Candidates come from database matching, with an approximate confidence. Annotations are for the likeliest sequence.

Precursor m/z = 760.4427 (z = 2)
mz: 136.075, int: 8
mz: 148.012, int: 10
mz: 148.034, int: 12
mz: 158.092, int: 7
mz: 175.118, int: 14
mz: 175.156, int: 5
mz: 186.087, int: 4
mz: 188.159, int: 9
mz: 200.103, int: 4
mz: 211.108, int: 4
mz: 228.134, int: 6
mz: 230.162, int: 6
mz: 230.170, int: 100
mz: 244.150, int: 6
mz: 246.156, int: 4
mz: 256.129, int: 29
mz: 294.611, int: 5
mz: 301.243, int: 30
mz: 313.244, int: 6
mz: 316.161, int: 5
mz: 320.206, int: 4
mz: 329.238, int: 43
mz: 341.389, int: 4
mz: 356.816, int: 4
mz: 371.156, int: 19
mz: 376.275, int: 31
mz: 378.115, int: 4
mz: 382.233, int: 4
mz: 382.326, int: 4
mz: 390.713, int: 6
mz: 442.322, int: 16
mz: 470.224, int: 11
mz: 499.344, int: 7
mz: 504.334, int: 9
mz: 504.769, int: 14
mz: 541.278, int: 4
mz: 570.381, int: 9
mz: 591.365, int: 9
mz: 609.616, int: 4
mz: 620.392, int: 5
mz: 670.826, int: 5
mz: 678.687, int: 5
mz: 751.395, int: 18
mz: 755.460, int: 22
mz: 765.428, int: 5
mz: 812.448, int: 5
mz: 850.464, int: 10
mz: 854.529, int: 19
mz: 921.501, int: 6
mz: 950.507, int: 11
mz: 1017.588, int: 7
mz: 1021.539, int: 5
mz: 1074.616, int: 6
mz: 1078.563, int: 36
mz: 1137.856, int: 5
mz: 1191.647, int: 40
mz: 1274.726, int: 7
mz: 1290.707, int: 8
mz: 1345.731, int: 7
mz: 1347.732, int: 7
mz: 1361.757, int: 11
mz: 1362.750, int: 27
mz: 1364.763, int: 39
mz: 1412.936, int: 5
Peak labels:
175.12 y1 +R
246.16 y2 +A
765.43 y7
950.51 y9 +GQ
1021.54 y10 +A
1078.56 y11 +G
1191.65 y12 +I
329.24 b1 +[+229.1629]-V
442.32 b2 +I
499.34 b3 +G
570.38 b4 +A
755.46 b6 +GQ
854.53 b7 +V
1017.59 b8 +Y
1074.62 b9 +G
1274.73 b11 +LS
158.09 y1-17
316.16 y3-17
301.24 a1
186.09 internal GAG
136.08 imm(Y)
230.17 cleaved tag
Match: [+229.1629]-VIGAGQVYGLSAR
ID confidence: 99%
Elemental formula: C65[13C]4H115N18[15N]O19
Calculated monoisotopic mass: 1518.8721 Da
Mass error: -0.8 ppm
Explained intensity: 50%
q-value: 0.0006
Observed mass: 1518.871 Da
Residues whose order the peaks leave open: G5-Q6, L10-S11

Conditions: Digested with trypsin. MS instrument: Orbitrap Fusion Lumos.